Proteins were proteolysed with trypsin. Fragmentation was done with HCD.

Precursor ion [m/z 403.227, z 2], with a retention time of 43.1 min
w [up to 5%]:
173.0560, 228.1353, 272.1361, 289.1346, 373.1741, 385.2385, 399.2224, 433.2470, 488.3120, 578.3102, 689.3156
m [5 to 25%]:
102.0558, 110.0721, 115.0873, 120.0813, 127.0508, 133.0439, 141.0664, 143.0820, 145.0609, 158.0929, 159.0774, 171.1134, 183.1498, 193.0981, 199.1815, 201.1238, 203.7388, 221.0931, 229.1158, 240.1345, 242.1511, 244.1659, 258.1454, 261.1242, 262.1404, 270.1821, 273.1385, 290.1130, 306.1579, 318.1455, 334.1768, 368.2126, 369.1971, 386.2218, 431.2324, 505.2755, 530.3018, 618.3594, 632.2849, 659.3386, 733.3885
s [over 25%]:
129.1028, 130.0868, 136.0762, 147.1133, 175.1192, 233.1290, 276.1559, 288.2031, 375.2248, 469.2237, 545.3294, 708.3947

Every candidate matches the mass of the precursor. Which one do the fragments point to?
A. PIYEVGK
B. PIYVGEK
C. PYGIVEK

Answer: C, PYGIVEK.

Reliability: confident
Peaks accounted for: imm E = 102.0558, y1-H2O = 129.1028, y1-NH3 = 130.0868, imm Y = 136.0762, y1 = 147.1133, int GI = 171.1134, int YG-CO = 193.0981, int YG = 221.0931, a2 = 233.1290, y2-H2O = 258.1454, b2 = 261.1242, int GIV = 270.1821, y2 = 276.1559, b3 = 318.1455, int YGI = 334.1768, y3 = 375.2248, int GIVE = 399.2224, b4 = 431.2324, int YGIV = 433.2470, y4 = 488.3120, b5 = 530.3018, y5 = 545.3294, b6 = 659.3386, y6 = 708.3947